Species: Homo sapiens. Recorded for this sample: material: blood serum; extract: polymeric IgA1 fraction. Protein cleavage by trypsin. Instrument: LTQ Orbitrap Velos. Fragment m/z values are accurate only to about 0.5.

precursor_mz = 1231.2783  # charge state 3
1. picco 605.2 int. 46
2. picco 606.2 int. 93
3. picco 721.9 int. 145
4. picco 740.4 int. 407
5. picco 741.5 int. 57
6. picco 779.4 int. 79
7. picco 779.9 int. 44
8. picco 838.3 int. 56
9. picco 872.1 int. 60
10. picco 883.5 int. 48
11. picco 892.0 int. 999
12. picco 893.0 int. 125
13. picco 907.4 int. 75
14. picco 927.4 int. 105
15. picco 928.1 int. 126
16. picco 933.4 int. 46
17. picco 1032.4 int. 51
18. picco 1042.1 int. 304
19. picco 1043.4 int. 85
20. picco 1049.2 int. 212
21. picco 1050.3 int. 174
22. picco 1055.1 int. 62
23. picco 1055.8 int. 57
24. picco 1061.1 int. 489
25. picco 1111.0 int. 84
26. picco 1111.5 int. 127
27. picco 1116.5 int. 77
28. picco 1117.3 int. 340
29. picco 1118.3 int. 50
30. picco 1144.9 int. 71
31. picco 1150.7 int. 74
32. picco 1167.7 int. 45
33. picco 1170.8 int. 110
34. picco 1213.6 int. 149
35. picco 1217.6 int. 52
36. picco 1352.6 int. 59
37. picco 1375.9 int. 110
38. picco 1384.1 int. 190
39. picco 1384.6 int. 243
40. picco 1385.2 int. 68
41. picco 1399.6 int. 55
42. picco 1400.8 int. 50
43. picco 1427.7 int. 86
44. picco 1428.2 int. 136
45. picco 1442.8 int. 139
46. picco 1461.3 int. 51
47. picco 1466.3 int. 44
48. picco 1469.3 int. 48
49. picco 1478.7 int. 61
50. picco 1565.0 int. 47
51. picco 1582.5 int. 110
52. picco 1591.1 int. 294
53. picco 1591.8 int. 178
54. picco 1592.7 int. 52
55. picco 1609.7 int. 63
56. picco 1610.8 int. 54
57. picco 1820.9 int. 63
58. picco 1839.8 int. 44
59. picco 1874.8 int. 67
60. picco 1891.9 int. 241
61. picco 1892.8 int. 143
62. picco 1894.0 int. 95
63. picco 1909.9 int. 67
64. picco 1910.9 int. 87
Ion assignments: 1116.5 y9 | 1213.6 y10 | 779.4 y13++ | 1042.1 y18++ | 1609.7 b13 | 883.5 y15-H2O++ | 1591.8 b13-H2O | 1891.9 b16-NH3 | 1384.6 b24-H2O++ | 892.0 y15++ or b23+++ | 1610.8 b13 isotope | 1892.8 b16-NH3 isotope
Leading candidate: LLDFLCRQQCMEELVSLITQDPPLDMEEKVR (prob. 90%)
Chemical formula: C159H263N41O51S4
Cleavages seen: 4 of 30
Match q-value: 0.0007
Source protein: Serine/threonine-protein phosphatase 6 regulatory subunit 2 (PPP6R2, O75170)
Position in protein: 44-74
Taxon: Homo sapiens
Precursor neutral mass: 3690.813 Da
Residues whose order the peaks leave open: L1-E13, L14-I18, T19-D21, P23-R31